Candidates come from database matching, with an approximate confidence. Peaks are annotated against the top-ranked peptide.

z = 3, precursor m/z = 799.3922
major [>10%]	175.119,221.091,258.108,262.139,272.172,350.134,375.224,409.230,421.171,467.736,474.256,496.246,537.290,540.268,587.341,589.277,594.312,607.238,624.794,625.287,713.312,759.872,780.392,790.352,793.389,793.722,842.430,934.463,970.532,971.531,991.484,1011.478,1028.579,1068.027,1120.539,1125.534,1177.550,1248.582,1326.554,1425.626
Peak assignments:
262.139 y2 +DK
375.224 y3 +L
1028.579 y9
1120.539 y22++
1011.478 b20++
1068.027 b21++ +L
1125.534 b22++ +D
793.389 p-H2O+++
793.722 p-NH3+++
Rank 1: RPPSSSSSSSASSYTGRPIELDK (uncertain)
Further peaks fit a co-eluting peptide: YGEAGEGPGWGGAHPR/2 at m/z 799.36, with y1 175.119, b2 221.091, y2 272.172, b3 350.134, y3 409.230, b4 421.171, y5 537.290, y6 594.312, b6 607.238, y7 780.392, y9 934.463, y10 991.484, y12 1177.550, y13 1248.582, b14 1326.554

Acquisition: The study's record names Homo sapiens and Mus musculus. The sample was digested using trypsin. The peptides were measured on Q Exactive.